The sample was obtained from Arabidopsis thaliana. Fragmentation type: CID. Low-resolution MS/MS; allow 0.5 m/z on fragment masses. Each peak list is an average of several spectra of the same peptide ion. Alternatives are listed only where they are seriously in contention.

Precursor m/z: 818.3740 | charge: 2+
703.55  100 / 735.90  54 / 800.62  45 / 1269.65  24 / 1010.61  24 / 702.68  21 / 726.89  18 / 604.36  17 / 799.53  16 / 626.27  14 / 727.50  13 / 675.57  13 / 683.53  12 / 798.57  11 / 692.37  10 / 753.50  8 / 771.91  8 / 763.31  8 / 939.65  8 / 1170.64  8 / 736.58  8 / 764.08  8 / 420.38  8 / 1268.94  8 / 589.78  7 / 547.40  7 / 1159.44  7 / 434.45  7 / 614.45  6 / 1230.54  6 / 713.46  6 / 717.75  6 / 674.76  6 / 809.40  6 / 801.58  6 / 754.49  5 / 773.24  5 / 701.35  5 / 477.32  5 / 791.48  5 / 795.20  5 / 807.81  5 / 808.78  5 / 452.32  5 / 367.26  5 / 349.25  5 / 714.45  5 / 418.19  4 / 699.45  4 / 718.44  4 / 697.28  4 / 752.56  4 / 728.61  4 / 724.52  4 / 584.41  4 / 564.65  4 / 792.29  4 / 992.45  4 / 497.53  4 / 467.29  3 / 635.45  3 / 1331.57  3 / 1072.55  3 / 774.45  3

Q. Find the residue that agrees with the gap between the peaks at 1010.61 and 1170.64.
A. Here the gap is 160.03, a match for cysteine (C) with carbamidomethylation with its residue mass of 160.03.

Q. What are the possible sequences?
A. (+304.21)-TASC(+57.02)GGTAC(+57.02)VNSF - 99%

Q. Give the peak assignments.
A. 1269.65 is b10; 1010.61 is b8; 626.27 is y5; 798.57 is y7; 753.50 is a5; 763.31 is b5-H2O; 939.65 is b7; 1170.64 is b9; 1159.44 is y11; 1230.54 is y12; 477.32 is b2; 367.26 is y3; 349.25 is y3-H2O; 697.28 is y6; 724.52 is b4; 992.45 is b8-H2O; 1072.55 is y10

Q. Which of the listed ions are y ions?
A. y3, y5, y6, y7, y10, y11 and y12.

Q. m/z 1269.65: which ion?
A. Peak m/z 1269.65 -> b10: the first 10 residues (TASCGGTACV), charge 1+.

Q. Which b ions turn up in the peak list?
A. b2, b4, b7, b8, b9 and b10.